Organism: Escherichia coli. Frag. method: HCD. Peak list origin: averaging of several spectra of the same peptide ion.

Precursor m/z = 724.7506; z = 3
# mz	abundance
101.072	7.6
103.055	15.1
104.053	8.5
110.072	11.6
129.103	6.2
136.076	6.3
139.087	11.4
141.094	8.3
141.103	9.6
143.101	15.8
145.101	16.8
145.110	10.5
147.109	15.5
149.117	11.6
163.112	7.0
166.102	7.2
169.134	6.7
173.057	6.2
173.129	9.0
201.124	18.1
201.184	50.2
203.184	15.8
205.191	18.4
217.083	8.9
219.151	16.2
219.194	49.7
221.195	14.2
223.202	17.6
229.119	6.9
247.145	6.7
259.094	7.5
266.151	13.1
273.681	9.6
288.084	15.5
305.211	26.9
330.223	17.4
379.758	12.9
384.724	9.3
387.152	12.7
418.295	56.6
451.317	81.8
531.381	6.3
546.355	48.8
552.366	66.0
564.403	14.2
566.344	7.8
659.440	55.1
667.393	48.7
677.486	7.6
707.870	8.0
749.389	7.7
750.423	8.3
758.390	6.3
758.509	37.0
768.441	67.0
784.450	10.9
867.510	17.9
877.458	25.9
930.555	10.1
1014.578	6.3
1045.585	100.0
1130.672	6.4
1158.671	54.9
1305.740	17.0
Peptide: [iTRAQ8plex]-IQLVGDDLFVTN[Deamidated]TK[iTRAQ8plex]
Confidence in the match: confident, 99%
Also possible: none
Intensity explained: 63%
From protein: Enolase (eno, P0A6P9)
Position in protein: 312-325
Stretches of unproven order: G5-D6
Assigned peaks: 101.07 is imm(Q); 173.06 is int(GD); 173.13 is int(VT-CO); 201.12 is int(VT); 217.08 is int(TN[Deamidated]); 219.15 is int(FV-CO); 229.12 is int(DL); 247.15 is int(FV); 288.08 is int(GDD); 305.21 is cleaved tag; 384.72 is y4++; 387.15 is int(VGDD); 418.30 is b1+; 451.32 is y1+; 546.36 is b2+; 552.37 is y2+; 659.44 is b3+; 667.39 is y3+; 707.87 is y10++; 750.42 is y4-H2O+; 758.51 is b4+; 768.44 is y4+; 867.51 is y5+; 930.56 is b6+; 1014.58 is y6+; 1045.59 is b7+; 1130.67 is a8+; 1158.67 is b8+; 1305.74 is b9+